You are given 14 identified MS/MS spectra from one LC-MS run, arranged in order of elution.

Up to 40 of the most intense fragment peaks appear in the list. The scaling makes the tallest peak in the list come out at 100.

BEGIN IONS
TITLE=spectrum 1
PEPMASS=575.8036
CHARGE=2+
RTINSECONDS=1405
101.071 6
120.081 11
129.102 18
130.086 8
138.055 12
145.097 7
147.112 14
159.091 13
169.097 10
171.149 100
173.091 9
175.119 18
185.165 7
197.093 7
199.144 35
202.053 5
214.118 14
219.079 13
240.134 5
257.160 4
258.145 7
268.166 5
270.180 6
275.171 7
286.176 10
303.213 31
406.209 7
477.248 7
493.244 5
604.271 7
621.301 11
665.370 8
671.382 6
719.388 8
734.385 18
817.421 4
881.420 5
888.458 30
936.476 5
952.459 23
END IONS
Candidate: VVSMLQSMQK [very strong, 99%]
Annotation: 101.071 imm Q, 129.102 y1-H2O, 130.086 y1-NH3, 147.112 y1, 171.149 a2, 199.144 b2, 219.079 internal SM, 257.160 y2-H2O, 258.145 y2-NH3, 268.166 b3-H2O, 275.171 y2, 286.176 b3, 406.209 y3, 493.244 y4, 604.271 y5-NH3, 621.301 y5, 734.385 y6, 952.459 y8

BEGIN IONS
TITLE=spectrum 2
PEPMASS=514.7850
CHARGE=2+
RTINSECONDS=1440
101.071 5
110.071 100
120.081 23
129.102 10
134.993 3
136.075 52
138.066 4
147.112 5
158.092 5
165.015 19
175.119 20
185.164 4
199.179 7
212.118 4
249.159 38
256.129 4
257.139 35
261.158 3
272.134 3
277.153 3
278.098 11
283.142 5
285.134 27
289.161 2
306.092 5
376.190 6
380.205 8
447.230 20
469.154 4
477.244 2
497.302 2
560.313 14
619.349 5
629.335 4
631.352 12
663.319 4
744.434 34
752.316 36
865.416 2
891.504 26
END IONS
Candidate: HFLTQLNR [very strong, 99%]
Annotation: 101.071 imm Q, 110.071 imm H, 120.081 imm F, 158.092 y1-NH3, 175.119 y1, 257.139 a2, 261.158 internal FL, 272.134 y2-NH3, 285.134 b2, 289.161 y2, 380.205 b3-H2O, 631.352 y5, 744.434 y6, 891.504 y7

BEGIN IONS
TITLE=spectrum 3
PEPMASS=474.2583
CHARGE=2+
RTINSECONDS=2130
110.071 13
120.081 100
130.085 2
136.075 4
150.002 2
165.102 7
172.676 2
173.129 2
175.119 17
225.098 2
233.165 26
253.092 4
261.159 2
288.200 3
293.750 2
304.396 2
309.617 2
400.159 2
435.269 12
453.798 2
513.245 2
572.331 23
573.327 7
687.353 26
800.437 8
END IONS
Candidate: FLDHFLR [very strong, 99%]
Annotation: 110.071 imm H, 120.081 imm F, 175.119 y1, 225.098 internal DH-CO, 233.165 a2, 253.092 internal DH, 261.159 b2, 288.200 y2, 400.159 internal DHF, 435.269 y3, 513.245 b4, 572.331 y4, 687.353 y5, 800.437 y6

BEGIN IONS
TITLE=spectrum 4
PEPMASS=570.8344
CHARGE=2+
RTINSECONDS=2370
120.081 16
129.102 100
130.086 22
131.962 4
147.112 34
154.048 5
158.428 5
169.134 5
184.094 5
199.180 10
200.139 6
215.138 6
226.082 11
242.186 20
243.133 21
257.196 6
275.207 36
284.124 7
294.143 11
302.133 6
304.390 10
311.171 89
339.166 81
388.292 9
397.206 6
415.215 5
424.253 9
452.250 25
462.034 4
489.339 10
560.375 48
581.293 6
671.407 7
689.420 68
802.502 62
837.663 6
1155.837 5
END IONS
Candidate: (pyro)-QNILEATLKK [very strong, 99%]
Annotation: 129.102 y1-H2O, 130.086 y1-NH3, 147.112 y1, 215.138 internal TL, 226.082 b2, 242.186 internal LK, 243.133 internal LE, 257.196 y2-H2O, 275.207 y2, 284.124 internal EAT-H2O, 302.133 internal EAT, 311.171 a3, 339.166 b3, 388.292 y3, 415.215 internal LEAT, 424.253 a4, 452.250 b4, 489.339 y4, 560.375 y5, 581.293 b5, 671.407 y6-H2O, 689.420 y6, 802.502 y7

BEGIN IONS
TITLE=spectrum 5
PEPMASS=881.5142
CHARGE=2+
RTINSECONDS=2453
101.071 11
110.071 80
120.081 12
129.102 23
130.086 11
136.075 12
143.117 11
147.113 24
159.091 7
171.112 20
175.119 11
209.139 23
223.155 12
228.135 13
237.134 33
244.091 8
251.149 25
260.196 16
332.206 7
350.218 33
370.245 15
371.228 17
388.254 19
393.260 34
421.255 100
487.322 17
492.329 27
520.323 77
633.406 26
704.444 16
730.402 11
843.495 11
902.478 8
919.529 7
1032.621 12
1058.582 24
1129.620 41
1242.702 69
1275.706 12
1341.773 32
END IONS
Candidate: AVLHVIASQLNEVQIK [very strong, 99%]
Annotation: 101.071 imm Q, 110.071 imm H, 129.102 y1-H2O, 130.086 y1-NH3, 143.117 a2, 147.113 y1, 171.112 b2, 209.139 internal HV-CO, 223.155 internal LH-CO, 228.135 internal LN, 237.134 internal HV, 244.091 internal NE, 251.149 internal LH, 260.196 y2, 350.218 internal VLH, 370.245 y3-H2O, 371.228 y3-NH3, 388.254 y3, 393.260 a4, 421.255 b4, 487.322 y4, 492.329 a5, 520.323 b5, 633.406 b6, 704.444 b7, 730.402 y6, 843.495 y7, 919.529 b9, 1032.621 b10, 1058.582 y9, 1129.620 y10, 1242.702 y11, 1275.706 b12, 1341.773 y12

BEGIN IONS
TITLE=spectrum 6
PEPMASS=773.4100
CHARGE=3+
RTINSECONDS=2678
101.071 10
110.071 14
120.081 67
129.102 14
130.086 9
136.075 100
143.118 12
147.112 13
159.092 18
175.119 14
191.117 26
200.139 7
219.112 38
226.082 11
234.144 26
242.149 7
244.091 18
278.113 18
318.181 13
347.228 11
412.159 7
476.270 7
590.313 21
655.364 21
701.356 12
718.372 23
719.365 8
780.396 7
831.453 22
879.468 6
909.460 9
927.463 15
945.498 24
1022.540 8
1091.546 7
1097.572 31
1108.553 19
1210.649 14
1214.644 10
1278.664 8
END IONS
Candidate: FAVLQHSGSIGIYNLQNELSK [very strong, 99%]
Annotation: 101.071 imm Q, 110.071 imm H, 120.081 imm F, 129.102 y1-H2O, 130.086 y1-NH3, 136.075 imm Y, 147.112 y1, 191.117 a2, 219.112 b2, 226.082 internal NE-H2O, 234.144 y2, 242.149 internal LQ, 244.091 internal NE, 278.113 internal YN, 318.181 b3, 347.228 y3, 476.270 y4, 590.313 y5, 718.372 y6, 831.453 y7, 909.460 b9-H2O, 927.463 b9, 945.498 y8, 1022.540 b10-H2O, 1097.572 b11, 1108.553 y9, 1210.649 b12, 1278.664 y11

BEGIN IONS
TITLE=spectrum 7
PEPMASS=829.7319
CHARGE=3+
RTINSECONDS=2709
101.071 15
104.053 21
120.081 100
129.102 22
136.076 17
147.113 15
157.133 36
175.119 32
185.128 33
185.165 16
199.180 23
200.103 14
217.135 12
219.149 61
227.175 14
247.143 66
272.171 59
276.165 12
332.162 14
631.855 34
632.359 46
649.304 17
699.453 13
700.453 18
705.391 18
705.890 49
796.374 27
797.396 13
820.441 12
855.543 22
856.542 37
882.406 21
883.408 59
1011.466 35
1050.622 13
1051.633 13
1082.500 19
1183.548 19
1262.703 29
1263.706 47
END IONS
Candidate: AIAQGNELFAGTMTAQSFNQMTR [strong, 90%]
Annotation: 101.071 imm Q, 104.053 imm M, 120.081 imm F, 157.133 a2, 175.119 y1, 185.128 b2, 276.165 y2, 649.304 y5, 796.374 y6, 883.408 y7, 1011.466 y8, 1082.500 y9, 1183.548 y10

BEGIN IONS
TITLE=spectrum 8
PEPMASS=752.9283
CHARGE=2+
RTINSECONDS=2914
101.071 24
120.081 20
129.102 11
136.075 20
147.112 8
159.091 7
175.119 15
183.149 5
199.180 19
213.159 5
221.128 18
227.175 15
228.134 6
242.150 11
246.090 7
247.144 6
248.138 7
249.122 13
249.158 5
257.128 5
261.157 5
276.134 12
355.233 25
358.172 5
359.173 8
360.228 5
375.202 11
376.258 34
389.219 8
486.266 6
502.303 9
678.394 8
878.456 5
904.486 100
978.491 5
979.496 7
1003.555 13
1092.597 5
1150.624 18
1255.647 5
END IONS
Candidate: LLQFVPEYAGVLR [very strong, 99%]
Annotation: 101.071 imm Q, 120.081 imm F, 136.075 imm Y, 175.119 y1, 199.180 a2, 213.159 internal VL, 227.175 b2, 228.134 internal AGV, 242.150 internal LQ, 247.144 internal FV, 248.138 internal QF-CO, 276.134 internal QF, 355.233 b3, 375.202 internal QFV, 389.219 internal LQF, 502.303 b4, 678.394 y6, 904.486 y8, 1003.555 y9, 1150.624 y10

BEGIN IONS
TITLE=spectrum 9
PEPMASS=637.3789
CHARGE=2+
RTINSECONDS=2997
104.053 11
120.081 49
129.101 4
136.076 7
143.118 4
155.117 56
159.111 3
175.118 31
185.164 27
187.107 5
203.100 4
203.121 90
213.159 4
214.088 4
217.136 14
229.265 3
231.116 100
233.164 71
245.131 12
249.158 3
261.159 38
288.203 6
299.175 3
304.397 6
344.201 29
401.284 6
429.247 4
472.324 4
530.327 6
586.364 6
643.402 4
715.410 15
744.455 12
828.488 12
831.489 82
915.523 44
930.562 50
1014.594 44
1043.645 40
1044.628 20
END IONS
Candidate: VMLVSTLELIR [very strong, 99%]
Annotation: 104.053 imm M, 159.111 internal VS-CO, 175.118 y1, 185.164 internal LV-CO, 187.107 internal VS, 203.121 a2, 213.159 internal LV, 217.136 internal ML-CO, 231.116 b2, 245.131 internal ML, 288.203 y2, 344.201 b3, 401.284 y3, 530.327 y4, 643.402 y5, 744.455 y6, 831.489 y7, 930.562 y8, 1043.645 y9

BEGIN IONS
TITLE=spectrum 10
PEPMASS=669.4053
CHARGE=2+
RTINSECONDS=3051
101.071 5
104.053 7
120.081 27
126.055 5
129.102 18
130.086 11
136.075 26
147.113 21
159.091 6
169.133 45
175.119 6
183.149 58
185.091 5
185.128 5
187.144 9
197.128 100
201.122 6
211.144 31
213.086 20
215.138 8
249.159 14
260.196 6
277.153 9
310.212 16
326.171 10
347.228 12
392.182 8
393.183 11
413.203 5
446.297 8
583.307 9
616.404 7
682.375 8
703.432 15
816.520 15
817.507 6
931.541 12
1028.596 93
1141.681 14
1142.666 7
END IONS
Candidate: VPLPDISGLVSLK [very strong, 99%]
Annotation: 129.102 y1-H2O, 130.086 y1-NH3, 147.113 y1, 169.133 a2, 183.149 internal PL-CO, 185.091 internal PD-CO, 197.128 b2, 201.122 internal IS, 211.144 internal PL, 213.086 internal PD, 260.196 y2, 310.212 b3, 326.171 internal LPD, 347.228 y3, 413.203 internal PDIS, 446.297 y4, 583.307 internal PDISGL, 616.404 y6, 703.432 y7, 816.520 y8, 931.541 y9, 1028.596 y10, 1141.681 y11

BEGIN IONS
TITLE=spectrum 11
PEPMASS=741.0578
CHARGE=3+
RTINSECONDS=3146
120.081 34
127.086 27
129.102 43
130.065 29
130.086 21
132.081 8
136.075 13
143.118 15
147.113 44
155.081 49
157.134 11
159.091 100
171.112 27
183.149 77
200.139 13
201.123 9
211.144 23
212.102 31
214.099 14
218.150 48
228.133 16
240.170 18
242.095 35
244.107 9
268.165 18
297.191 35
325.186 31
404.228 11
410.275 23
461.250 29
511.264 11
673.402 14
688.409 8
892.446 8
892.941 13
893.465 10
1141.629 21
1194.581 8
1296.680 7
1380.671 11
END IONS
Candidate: LGGPIWWDSPRPADLVGWAK [strong, 90%]
Annotation: 129.102 y1-H2O, 130.086 y1-NH3, 143.118 a2, 147.113 y1, 159.091 imm W, 171.112 b2, 200.139 a3, 201.123 y2-NH3, 212.102 internal GGP, 218.150 y2, 228.133 b3, 268.165 internal GPI, 297.191 a4, 325.186 b4, 404.228 y3, 461.250 y4, 673.402 y6, 892.446 y15++, 892.941 y15++ 13C

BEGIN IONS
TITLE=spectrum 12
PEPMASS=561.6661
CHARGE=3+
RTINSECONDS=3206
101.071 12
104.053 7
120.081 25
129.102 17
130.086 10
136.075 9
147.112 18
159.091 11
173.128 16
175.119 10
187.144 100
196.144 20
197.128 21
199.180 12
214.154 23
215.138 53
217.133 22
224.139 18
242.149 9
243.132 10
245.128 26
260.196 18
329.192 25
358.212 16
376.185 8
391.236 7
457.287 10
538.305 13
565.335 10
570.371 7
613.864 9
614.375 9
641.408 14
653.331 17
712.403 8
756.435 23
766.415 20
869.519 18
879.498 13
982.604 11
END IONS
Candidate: TLLEPFLLDALKPGR [very strong, 99%]
Annotation: 120.081 imm F, 175.119 y1, 187.144 a2, 197.128 b2-H2O, 215.138 b2, 217.133 internal PF-CO, 243.132 internal LE, 245.128 internal PF, 329.192 y3, 358.212 internal PFL, 457.287 y4, 565.335 y10++, 570.371 y5, 613.864 y11++, 641.408 y6, 756.435 y7, 869.519 y8, 982.604 y9

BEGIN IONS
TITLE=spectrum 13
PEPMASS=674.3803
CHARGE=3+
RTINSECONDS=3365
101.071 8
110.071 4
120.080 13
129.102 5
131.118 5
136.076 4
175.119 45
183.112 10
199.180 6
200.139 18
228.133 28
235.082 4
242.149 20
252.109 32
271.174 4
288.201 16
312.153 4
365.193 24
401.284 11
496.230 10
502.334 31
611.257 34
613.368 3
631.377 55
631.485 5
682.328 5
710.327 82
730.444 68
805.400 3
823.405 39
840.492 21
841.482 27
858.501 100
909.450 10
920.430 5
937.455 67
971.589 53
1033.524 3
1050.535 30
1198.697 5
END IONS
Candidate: NHLMDVLNIIQVETLLR [very strong, 99%]
Annotation: 101.071 imm Q, 110.071 imm H, 175.119 y1, 200.139 internal LN-CO, 228.133 internal LN, 235.082 b2-NH3, 242.149 internal IQ, 252.109 b2, 271.174 y2-NH3, 288.201 y2, 365.193 b3, 401.284 y3, 496.230 b4, 502.334 y4, 611.257 b5, 613.368 y5-H2O, 631.377 y5, 682.328 a6, 710.327 b6, 730.444 y6, 805.400 b7-H2O, 823.405 b7, 840.492 y7-H2O, 841.482 y7-NH3, 858.501 y7, 920.430 b8-NH3, 937.455 b8, 971.589 y8, 1033.524 b9-NH3, 1050.535 b9, 1198.697 y10

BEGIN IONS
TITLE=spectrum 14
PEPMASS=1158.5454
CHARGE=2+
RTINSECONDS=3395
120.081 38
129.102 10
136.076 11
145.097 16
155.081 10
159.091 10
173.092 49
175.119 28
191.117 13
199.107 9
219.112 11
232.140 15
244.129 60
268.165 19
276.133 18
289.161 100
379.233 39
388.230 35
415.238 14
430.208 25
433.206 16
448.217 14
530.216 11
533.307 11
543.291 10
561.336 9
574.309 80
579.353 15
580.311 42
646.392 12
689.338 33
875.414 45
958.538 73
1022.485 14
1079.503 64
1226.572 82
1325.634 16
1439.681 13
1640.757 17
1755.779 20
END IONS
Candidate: TAAFGIDSNNVFGFWDWVGGR [very strong, 99%]
Annotation: 120.081 imm F, 145.097 a2, 155.081 b2-H2O, 159.091 imm W, 173.092 b2, 175.119 y1, 191.117 internal AF-CO, 219.112 internal AF, 232.140 y2, 244.129 b3, 276.133 internal AFG, 289.161 y3, 388.230 y4, 430.208 b5-H2O, 433.206 internal FGID, 448.217 b5, 543.291 b6-H2O, 574.309 y5, 689.338 y6, 875.414 y7, 1022.485 y8, 1079.503 y9, 1226.572 y10, 1325.634 y11, 1439.681 y12, 1640.757 y14, 1755.779 y15

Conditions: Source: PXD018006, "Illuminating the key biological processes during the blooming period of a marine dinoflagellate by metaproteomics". The sample is from Prorocentrum donghaiense. Recorded for this sample: material: cells (field phytoplankton); setting: coastal sea, dinoflagellate bloom area; extract: tryptic peptides, high-pH reversed-phase fraction. Peptides were produced with trypsin as the protease. Spectra from Q Exactive HF, fragmentation method HCD.